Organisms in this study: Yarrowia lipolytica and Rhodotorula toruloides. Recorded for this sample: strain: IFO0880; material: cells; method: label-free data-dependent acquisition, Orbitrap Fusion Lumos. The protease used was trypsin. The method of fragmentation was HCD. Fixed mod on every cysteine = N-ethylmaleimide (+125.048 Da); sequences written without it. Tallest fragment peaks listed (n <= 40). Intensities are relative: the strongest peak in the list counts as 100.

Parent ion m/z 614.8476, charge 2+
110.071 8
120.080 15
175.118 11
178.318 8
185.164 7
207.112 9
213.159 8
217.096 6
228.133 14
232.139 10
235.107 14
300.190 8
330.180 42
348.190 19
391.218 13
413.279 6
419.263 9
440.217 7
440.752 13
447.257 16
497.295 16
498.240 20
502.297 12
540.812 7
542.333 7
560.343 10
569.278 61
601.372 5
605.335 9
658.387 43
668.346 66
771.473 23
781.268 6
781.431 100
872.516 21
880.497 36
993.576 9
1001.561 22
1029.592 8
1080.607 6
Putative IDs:
#1 LNETLGVVIDR (prob. 99%)
Formula: C53H93N15O18; Explained intensity: 22%; Bond coverage: 7 of 10; Precursor neutral mass: 1227.681 Da; Residues the ladder does not order: L1-N2, V8-D10
Fragment assignments:
175.118 y1 +R
502.297 y4 +VID
601.372 y5 +V
658.387 y6 +G
771.473 y7 +L
872.516 y8 +T
1001.561 y9 +E
228.133 b2 +LN
440.217 b4-H2O
Apparently also in the isolation window: FSLVLVAHEGR, 2+, precursor 614.35. Ions: y2 232.139, b2 235.107, b3 348.190, b4 447.257, y4 498.240, b5 560.343, y5 569.278, y6 668.346, y7 781.431, y8 880.497, y9 993.576, y10 1080.607